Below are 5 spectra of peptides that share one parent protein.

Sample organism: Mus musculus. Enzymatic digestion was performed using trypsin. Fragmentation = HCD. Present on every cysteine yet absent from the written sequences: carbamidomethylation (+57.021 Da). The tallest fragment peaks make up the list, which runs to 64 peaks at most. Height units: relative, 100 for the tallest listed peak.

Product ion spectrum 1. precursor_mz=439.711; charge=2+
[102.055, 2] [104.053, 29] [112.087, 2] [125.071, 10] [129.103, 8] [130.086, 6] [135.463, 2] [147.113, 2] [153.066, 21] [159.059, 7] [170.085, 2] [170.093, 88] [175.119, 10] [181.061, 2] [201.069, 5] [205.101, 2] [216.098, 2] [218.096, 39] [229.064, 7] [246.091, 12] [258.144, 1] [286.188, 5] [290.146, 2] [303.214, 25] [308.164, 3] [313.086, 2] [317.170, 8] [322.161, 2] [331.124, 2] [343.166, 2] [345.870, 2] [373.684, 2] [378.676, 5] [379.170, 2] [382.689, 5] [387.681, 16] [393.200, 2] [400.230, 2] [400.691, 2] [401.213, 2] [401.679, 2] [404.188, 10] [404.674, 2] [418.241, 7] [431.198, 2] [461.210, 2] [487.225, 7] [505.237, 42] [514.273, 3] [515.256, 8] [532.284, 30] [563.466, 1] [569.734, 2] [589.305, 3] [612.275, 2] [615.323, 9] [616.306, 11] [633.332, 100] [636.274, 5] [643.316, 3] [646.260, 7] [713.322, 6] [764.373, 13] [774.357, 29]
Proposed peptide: NMTNDRK [0.99]
Ions assigned: 147.113 = y1, 303.214 = y2, 418.241 = y3, 532.284 = y4, 633.332 = y5, 317.170 = y5++, 764.373 = y6, 382.689 = y6++, 246.091 = b2, 129.103 = y1-H2O, 130.086 = y1-NH3, 286.188 = y2-NH3, 400.230 = y3-H2O, 401.213 = y3-NH3, 514.273 = y4-H2O, 515.256 = y4-NH3, 615.323 = y5-H2O, 616.306 = y5-NH3, 308.164 = y5-H2O++, 373.684 = y6-H2O++, 229.064 = b2-NH3, 218.096 = a2, 431.198 = p-NH3++, 216.098 = internal TN, 331.124 = internal TND, 487.225 = internal TNDR, 104.053 = immonium M, 112.087 = immonium R-NH3

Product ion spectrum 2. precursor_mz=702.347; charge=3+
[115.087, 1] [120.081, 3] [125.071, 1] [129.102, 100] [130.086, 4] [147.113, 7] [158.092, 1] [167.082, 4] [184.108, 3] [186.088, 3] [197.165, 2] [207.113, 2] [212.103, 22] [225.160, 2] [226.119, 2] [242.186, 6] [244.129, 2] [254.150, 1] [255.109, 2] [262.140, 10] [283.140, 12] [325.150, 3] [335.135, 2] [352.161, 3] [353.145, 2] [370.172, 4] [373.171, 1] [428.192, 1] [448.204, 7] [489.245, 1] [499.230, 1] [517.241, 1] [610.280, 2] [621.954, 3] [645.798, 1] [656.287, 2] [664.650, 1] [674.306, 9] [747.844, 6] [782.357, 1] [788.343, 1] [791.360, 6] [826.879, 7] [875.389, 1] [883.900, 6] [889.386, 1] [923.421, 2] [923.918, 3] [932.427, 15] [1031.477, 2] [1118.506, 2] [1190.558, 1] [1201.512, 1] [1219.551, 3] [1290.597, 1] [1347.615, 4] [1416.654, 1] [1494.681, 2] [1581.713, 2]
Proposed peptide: LKPNASFGATSSRNPEGEDK [0.99]
Ions assigned: 147.113 = y1, 262.140 = y2, 448.204 = y4, 788.343 = y7, 1031.477 = y9, 1118.506 = y10, 1219.551 = y11, 610.280 = y11++, 1290.597 = y12, 645.798 = y12++, 1347.615 = y13, 1494.681 = y14, 747.844 = y14++, 1581.713 = y15, 791.360 = y15++, 826.879 = y16++, 883.900 = y17++, 932.427 = y18++, 621.954 = y18+++, 664.650 = y19+++, 242.186 = b2, 129.102 = y1-H2O, 130.086 = y1-NH3, 244.129 = y2-H2O, 373.171 = y3-H2O, 656.287 = y6-H2O, 782.357 = y15-H2O++, 875.389 = y17-NH3++, 923.421 = y18-H2O++, 923.918 = y18-NH3++, 225.160 = b2-NH3, 254.150 = b5-NH3++, 283.140 = internal PNA, 370.172 = internal PNAS, 517.241 = internal PNASF, 120.081 = immonium F

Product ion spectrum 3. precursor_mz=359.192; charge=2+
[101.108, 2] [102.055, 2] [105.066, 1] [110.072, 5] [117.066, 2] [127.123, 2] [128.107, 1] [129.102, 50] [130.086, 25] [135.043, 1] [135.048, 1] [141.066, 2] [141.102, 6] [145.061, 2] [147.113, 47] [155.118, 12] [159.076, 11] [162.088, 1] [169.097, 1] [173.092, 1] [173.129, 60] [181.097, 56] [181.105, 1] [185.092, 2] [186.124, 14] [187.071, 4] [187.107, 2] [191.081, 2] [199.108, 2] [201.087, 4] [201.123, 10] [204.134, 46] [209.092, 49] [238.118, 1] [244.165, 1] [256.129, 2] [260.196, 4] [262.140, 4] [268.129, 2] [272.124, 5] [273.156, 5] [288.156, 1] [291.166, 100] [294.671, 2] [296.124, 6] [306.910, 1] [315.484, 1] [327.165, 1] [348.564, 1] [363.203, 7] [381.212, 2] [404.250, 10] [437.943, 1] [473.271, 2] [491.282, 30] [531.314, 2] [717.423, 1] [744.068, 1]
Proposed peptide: EPSISGK [0.99]
Ions assigned: 147.113 = y1, 204.134 = y2, 291.166 = y3, 404.250 = y4, 491.282 = y5, 294.671 = y6++, 129.102 = y1-H2O, 130.086 = y1-NH3, 186.124 = y2-H2O, 187.107 = y2-NH3, 273.156 = y3-H2O, 473.271 = y5-H2O, 209.092 = b2-H2O, 296.124 = b3-H2O, 102.055 = a1, 199.108 = a2, 117.066 = internal SG-CO, 145.061 = internal SG, 173.129 = internal SI-CO, 185.092 = internal PS, 201.123 = internal SI, 288.156 = internal SIS, 101.108 = immonium K

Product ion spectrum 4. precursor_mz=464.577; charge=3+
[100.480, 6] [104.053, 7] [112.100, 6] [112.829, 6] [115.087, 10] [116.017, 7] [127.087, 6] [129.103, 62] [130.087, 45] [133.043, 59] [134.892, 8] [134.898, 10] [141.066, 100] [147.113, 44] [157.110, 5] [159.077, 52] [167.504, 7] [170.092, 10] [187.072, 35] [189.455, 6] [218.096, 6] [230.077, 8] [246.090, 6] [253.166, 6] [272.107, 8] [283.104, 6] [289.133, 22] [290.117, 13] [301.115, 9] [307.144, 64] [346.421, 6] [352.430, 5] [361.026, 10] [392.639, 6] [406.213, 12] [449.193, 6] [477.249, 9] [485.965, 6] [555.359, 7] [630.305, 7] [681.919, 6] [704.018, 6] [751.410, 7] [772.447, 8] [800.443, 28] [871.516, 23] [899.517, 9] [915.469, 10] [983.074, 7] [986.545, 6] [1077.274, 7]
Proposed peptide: ADNMIRITAVCK [0.99]
Ions assigned: 147.113 = y1, 307.144 = y2, 406.213 = y3, 477.249 = y4, 187.072 = b2, 301.115 = b3, 915.469 = b8, 129.103 = y1-H2O, 130.087 = y1-NH3, 289.133 = y2-H2O, 290.117 = y2-NH3, 283.104 = b3-H2O, 159.077 = a2, 104.053 = immonium M, 133.043 = immonium C(cam)

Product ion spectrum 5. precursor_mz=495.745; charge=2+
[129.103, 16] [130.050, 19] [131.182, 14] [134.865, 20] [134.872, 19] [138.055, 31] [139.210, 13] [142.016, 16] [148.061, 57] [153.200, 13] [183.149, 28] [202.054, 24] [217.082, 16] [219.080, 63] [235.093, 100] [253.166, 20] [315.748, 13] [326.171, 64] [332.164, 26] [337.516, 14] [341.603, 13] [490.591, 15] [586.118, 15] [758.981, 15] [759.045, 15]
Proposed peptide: AM(+15.99)LPIDVSE [0.99]
Ions assigned: 148.061 = y1, 235.093 = y2, 219.080 = b2, 332.164 = b3, 130.050 = y1-H2O, 217.082 = y2-H2O, 326.171 = internal PID

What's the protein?
Protein-glutamine gamma-glutamyltransferase E (Tgm3, Q08189).

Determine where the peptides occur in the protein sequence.
LKPNASFGATSSRNPEGEDK (460-479), EPSISGK (480-486), NMTNDRK (507-513), ADNMIRITAVCK (566-577), AMLPIDVSE (685-693).

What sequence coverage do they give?
Covered residues: 55/693 (8%).